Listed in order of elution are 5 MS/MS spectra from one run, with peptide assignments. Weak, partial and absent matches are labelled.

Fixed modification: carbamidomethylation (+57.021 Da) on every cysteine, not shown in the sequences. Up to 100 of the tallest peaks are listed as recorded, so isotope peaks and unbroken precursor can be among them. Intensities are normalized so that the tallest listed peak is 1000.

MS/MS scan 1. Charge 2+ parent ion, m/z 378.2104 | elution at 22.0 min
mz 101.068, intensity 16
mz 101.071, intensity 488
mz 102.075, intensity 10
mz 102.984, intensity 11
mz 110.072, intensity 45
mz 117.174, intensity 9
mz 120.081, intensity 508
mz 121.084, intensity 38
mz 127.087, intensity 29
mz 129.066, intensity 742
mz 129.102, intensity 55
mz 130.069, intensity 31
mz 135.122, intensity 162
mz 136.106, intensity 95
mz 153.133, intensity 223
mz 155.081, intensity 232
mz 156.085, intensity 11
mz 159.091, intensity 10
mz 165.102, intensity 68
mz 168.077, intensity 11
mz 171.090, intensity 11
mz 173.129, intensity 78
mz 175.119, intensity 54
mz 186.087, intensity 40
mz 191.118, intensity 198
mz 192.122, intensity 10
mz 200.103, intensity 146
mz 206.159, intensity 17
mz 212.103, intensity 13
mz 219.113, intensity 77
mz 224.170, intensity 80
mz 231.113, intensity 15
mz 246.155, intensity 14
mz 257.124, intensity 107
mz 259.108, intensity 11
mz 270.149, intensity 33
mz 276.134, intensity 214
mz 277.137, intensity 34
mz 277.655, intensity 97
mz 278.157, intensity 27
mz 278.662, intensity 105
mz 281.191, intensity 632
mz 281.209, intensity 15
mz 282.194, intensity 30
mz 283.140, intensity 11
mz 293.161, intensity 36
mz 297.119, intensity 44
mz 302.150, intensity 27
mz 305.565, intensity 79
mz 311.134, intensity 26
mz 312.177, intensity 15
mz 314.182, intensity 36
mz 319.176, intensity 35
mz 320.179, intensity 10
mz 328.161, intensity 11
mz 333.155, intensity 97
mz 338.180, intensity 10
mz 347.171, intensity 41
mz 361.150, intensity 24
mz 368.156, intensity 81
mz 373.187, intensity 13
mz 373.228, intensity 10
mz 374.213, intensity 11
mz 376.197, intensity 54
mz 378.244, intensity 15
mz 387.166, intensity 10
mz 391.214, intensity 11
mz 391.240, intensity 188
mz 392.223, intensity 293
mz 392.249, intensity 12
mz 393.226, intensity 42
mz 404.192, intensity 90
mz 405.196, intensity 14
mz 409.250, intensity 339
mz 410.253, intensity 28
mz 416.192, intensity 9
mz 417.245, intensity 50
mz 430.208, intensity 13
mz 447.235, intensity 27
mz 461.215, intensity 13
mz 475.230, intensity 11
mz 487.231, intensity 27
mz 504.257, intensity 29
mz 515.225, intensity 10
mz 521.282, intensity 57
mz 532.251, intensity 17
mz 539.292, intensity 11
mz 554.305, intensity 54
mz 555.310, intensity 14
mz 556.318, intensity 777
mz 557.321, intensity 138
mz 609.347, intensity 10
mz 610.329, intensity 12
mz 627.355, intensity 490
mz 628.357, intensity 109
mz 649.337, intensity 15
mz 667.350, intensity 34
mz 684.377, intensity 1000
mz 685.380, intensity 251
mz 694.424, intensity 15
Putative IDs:
  AGAFQGAK(+6.02): 0.99
Error: -0.9 ppm | From protein: Chondroadherin (Chad, O55226) | Residues whose order the peaks leave open: none
Labelled peaks: y1 at 153.13; y2 at 224.17; y3 at 281.19; y4 at 409.25; y5 at 556.32; y5(2+) at 278.66; y6 at 627.36; y6(2+) at 314.18; y7 at 684.38; b2 at 129.07; b3 at 200.10; b4 at 347.17; b5 at 475.23; b6 at 532.25; y1-H2O at 135.12; y1-NH3 at 136.11; y2-H2O at 206.16; y4-H2O at 391.24; y4-NH3 at 392.22; y5-NH3 at 539.29; y5-NH3(2+) at 270.15; y6-NH3 at 610.33; y7-NH3 at 667.35; b6-NH3 at 515.23; a2 at 101.07; a4 at 319.18; a5 at 447.24; a6 at 504.26; int. QG at 186.09; int. AF-CO at 191.12; int. AF at 219.11; int. QGA at 257.12; int. FQ at 276.13; int. FQG at 333.16; int. GAFQ at 404.19; immonium F at 120.08; a2+i at 102.08; immonium F+i at 121.08; b2+i at 130.07; int. AF-CO+i at 192.12; int. FQ+i at 277.14; y3+i at 282.19; a4+i at 320.18; y4-NH3+i at 393.23; int. GAFQ+i at 405.20; y4+i at 410.25; y5+i at 557.32; y6+i at 628.36; y7+i at 685.38

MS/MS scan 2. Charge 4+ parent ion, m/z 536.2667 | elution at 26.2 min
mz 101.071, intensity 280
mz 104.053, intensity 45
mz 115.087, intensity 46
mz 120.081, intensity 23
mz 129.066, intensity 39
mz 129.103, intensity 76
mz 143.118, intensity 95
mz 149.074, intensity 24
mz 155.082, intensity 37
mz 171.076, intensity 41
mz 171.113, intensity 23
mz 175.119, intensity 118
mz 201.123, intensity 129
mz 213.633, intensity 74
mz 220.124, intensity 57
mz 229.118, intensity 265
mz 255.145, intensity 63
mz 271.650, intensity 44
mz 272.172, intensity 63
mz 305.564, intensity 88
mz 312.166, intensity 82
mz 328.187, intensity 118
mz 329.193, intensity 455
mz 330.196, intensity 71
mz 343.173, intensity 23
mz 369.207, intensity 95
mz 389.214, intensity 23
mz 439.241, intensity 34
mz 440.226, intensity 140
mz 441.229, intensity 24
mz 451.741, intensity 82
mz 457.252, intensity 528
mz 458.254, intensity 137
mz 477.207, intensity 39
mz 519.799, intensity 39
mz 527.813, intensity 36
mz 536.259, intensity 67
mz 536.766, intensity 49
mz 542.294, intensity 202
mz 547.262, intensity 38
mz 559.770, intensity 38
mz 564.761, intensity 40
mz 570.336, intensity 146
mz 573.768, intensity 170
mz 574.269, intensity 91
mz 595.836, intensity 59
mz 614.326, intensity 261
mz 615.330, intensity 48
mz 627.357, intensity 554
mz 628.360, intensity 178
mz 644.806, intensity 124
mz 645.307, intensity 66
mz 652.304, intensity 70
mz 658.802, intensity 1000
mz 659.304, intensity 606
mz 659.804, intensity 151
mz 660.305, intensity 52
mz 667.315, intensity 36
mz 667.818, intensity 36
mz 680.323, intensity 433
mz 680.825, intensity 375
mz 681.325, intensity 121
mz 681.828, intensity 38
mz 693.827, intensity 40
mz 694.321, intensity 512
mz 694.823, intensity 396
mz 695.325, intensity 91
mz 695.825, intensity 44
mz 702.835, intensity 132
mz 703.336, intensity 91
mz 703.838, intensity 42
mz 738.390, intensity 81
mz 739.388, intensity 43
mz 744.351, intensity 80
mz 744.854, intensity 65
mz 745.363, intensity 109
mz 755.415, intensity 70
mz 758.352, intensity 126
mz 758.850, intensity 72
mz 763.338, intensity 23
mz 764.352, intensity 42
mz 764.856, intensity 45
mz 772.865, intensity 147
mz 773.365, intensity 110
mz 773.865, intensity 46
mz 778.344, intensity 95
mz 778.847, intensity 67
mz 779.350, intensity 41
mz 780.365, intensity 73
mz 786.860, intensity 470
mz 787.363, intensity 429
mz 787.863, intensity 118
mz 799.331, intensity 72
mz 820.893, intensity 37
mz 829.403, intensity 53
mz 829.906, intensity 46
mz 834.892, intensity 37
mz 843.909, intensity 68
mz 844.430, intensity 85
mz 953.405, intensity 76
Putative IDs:
  GERGFP(+15.99)GERGSP(+15.99)GAQGLQGPR: 0.70
Labelled peaks: y1 at 175.12; y2 at 272.17; y3 at 329.19; y4 at 457.25; y5 at 570.34; y6 at 627.36; y7 at 755.42; b3 at 343.17; b5 at 547.26; b11(2+) at 573.77; b13(2+) at 658.80; b14(2+) at 694.32; b15(2+) at 758.35; b16(2+) at 786.86; y2-NH3 at 255.15; y3-NH3 at 312.17; y4-H2O at 439.24; y4-NH3 at 440.23; y7-NH3 at 738.39; b11-H2O(2+) at 564.76; b16-NH3(2+) at 778.34; b17-NH3(2+) at 834.89; int. GA at 129.07; int. GL-CO at 143.12; int. GP at 155.08; int. P(+15.99)G at 171.08; int. GL at 171.11; immonium Q at 101.07; immonium F at 120.08; y3+i at 330.20; y4-NH3+i at 441.23; y4+i at 458.25; b11(2+)+i at 574.27; y6+i at 628.36; b13(2+)+i at 659.30; b13(2+)+2i at 659.80; b13(2+)+3i at 660.31; b14(2+)+i at 694.82; b14(2+)+2i at 695.33; b14(2+)+3i at 695.83; y7-NH3+i at 739.39; b15(2+)+i at 758.85; b16-NH3(2+)+i at 778.85; b16-NH3(2+)+2i at 779.35; b16(2+)+i at 787.36; b16(2+)+2i at 787.86

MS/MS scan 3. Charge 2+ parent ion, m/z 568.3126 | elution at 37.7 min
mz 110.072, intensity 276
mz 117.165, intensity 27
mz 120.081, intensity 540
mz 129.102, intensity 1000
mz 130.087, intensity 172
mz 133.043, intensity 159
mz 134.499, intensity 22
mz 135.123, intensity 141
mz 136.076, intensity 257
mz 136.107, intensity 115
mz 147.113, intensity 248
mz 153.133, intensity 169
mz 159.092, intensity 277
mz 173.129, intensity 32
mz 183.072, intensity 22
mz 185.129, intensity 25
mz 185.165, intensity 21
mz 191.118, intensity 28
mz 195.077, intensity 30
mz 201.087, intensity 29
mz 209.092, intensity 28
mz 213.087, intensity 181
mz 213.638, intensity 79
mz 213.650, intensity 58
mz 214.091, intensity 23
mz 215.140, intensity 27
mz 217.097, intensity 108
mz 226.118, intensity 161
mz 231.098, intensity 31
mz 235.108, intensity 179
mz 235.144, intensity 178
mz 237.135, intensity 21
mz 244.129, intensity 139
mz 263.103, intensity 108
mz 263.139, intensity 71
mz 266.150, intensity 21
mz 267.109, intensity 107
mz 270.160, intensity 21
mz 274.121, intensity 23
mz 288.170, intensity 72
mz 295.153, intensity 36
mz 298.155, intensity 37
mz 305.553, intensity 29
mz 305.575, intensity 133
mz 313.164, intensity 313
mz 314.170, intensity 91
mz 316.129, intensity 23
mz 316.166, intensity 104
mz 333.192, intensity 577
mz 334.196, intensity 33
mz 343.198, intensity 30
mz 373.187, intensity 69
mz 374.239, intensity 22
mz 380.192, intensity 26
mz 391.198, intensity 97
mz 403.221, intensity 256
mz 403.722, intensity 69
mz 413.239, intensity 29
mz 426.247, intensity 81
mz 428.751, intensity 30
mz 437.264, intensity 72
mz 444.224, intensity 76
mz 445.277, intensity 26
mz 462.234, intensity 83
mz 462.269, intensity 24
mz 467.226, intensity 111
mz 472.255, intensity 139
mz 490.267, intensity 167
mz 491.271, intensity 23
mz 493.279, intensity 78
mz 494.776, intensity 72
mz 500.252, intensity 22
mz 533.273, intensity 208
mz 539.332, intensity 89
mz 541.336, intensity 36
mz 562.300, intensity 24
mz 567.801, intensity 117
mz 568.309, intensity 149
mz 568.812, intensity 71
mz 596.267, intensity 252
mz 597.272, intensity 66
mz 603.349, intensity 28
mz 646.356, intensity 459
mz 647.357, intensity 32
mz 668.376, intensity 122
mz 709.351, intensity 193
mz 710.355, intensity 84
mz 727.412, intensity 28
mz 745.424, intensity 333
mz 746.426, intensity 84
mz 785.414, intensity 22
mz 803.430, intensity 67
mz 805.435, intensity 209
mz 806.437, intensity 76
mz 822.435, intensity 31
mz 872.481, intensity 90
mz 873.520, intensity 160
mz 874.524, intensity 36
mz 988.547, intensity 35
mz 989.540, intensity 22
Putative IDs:
  FDKVLAEWK: 0.99
Error: +2.9 ppm | Residues whose order the peaks leave open: none
Labelled peaks: y1 at 147.11; y2 at 333.19; y3 at 462.23; y4 at 533.27; y5 at 646.36; y6 at 745.42; y7 at 873.52; y7(2+) at 437.26; y8 at 988.55; y8(2+) at 494.78; b2 at 263.10; b3 at 391.20; b4 at 490.27; b5 at 603.35; b7 at 803.43; y1-H2O at 129.10; y1-NH3 at 130.09; y2-NH3 at 316.17; y3-H2O at 444.22; y6-H2O at 727.41; y7-NH3(2+) at 428.75; b3-H2O at 373.19; b4-H2O at 472.26; b7-H2O at 785.41; a2 at 235.11; a4 at 462.27; p(2+) at 568.31; int. LA at 185.13; int. AE at 201.09; int. DK at 244.13; int. LAE at 314.17; int. EW at 316.13; int. DKV at 343.20; int. VLAE at 413.24; int. LAEW at 500.25; immonium F at 120.08; immonium W at 159.09; y2+i at 334.20; b4+i at 491.27; p(2+)+i at 568.81; y5+i at 647.36; y6+i at 746.43; y7+i at 874.52

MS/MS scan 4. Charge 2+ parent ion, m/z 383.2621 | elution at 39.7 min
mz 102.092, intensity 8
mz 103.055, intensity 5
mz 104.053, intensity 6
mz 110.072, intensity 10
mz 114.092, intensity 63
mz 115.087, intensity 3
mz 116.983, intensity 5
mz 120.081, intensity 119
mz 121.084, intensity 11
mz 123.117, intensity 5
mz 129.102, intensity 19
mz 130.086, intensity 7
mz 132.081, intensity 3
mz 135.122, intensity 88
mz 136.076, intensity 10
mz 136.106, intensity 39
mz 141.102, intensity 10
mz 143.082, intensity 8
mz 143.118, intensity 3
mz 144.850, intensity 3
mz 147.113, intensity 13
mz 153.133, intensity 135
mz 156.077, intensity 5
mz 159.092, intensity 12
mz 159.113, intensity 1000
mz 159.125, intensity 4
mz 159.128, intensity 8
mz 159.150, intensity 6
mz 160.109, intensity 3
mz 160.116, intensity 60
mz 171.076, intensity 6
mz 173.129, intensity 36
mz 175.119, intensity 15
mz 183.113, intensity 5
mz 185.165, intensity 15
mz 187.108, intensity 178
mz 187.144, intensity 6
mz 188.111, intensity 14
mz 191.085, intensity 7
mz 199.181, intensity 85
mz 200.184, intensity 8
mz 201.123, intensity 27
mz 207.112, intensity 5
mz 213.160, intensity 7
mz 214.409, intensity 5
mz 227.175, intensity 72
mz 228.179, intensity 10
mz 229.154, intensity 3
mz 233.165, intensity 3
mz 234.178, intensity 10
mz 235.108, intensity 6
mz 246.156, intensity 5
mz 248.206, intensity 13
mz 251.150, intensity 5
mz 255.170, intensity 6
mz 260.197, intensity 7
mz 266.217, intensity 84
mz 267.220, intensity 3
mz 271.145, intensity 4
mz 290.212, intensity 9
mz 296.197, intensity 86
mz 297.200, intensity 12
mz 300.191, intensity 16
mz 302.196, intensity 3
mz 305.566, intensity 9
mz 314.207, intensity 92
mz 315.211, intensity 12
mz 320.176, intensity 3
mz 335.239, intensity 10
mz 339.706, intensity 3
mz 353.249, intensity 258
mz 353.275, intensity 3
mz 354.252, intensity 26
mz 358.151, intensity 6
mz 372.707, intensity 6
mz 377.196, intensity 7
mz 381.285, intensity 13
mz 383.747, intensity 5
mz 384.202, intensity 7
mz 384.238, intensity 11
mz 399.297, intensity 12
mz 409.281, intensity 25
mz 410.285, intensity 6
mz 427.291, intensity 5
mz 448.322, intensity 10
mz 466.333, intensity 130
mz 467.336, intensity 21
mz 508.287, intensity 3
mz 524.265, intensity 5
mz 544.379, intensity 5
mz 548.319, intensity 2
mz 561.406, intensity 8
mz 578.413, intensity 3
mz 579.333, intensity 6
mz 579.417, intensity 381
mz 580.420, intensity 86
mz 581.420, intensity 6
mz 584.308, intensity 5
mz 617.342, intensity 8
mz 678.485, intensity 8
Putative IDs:
  SVLISLK(+6.02): 0.95
Error: -0.9 ppm | Residues whose order the peaks leave open: none
Labelled peaks: y1 at 153.13; y2 at 266.22; y3 at 353.25; y4 at 466.33; y5 at 579.42; y5(2+) at 290.21; y6 at 678.49; b2 at 187.11; b3 at 300.19; y1-H2O at 135.12; y1-NH3 at 136.11; y2-H2O at 248.21; y3-H2O at 335.24; y4-H2O at 448.32; y5-H2O at 561.41; a2 at 159.11; int. IS-CO at 173.13; int. IS-H2O at 183.11; int. VL-CO at 185.17; int. LI-CO at 199.18; int. IS at 201.12; int. VL at 213.16; int. LI at 227.18; int. LIS-H2O at 296.20; int. LIS at 314.21; int. LISL at 427.29; b2+i at 188.11; int. LI-CO+i at 200.18; int. LI+i at 228.18; y2+i at 267.22; int. LIS-H2O+i at 297.20; int. LIS+i at 315.21; y3+i at 354.25; y4+i at 467.34; y5+i at 580.42; y5+2i at 581.42

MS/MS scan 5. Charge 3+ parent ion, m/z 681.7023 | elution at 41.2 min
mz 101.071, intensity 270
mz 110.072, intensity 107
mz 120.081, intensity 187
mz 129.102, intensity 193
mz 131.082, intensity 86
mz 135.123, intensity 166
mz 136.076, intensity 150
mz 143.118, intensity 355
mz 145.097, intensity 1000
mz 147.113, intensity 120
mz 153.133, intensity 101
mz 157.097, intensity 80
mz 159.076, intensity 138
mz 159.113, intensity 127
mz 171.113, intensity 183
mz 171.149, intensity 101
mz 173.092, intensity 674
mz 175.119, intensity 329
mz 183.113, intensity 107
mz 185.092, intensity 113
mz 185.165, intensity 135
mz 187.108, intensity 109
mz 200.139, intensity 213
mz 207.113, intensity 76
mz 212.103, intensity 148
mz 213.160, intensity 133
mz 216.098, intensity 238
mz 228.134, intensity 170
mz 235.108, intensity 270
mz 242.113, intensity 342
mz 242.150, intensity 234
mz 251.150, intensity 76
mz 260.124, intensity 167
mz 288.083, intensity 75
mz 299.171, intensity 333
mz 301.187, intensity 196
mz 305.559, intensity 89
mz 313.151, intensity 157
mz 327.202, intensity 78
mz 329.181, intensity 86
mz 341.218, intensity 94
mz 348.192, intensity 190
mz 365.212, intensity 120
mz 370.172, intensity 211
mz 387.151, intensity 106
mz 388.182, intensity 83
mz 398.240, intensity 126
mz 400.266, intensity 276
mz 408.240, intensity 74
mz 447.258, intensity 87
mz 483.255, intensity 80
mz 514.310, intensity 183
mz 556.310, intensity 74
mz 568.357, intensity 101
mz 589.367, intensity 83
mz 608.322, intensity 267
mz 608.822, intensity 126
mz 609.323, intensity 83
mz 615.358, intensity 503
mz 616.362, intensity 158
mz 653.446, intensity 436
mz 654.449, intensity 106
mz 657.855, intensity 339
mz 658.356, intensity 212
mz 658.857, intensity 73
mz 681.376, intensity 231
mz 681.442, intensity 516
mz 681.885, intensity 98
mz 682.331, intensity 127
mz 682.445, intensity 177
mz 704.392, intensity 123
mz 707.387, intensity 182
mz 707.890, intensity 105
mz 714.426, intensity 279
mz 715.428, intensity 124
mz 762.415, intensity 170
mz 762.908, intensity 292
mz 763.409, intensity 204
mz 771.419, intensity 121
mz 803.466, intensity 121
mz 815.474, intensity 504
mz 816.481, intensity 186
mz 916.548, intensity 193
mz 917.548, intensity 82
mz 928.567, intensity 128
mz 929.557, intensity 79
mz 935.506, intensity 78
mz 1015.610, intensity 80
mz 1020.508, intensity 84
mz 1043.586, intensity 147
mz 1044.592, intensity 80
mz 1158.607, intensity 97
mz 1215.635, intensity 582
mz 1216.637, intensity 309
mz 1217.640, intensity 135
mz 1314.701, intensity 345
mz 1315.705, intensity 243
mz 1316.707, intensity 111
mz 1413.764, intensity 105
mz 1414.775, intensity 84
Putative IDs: unidentified

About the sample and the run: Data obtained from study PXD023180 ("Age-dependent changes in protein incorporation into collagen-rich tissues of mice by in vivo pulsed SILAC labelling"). The sample material stems from Mus musculus. Male mice were fed a heavy-lysine SILAC diet for 3-week pulses at different ages (weaning to 7 weeks, with or without a 3-week light chase; 12–15 weeks; 42–45 weeks). The study measured new protein incorporation into cartilage, bone, skin and plasma to follow proteome turnover during skeletal growth and ageing. Recorded for this sample: treatment: pulsed SILAC heavy lysine diet. Enzyme: trypsin. Note that fragmentation was by HCD.